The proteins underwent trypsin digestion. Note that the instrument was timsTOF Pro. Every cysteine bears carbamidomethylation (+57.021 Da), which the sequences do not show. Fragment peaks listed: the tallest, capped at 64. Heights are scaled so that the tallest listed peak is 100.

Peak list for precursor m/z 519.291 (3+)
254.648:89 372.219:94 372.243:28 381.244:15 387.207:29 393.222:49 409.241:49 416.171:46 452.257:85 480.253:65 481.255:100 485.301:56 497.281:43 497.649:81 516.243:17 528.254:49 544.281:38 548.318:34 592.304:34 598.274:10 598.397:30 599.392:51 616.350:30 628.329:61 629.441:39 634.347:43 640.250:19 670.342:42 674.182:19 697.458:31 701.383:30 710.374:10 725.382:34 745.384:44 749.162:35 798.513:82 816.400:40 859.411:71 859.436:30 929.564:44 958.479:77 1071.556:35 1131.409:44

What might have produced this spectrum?
DKVHFMTVLLPQK
Estimated probability: 0.99
Could also be: none

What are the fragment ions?
372.219: y3; 485.301: y4; 598.397: y5; 697.458: y6; 798.513: y7; 929.564: y8; 480.253: b4; 859.411: b7; 958.479: b8; 1071.556: b9; 452.257: a4; 416.171: HFM internal

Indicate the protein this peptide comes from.
Carboxylic ester hydrolase (A0A8C7VL57, Oncorhynchus mykiss), residues 625 to 637 (shared; other genes: 8).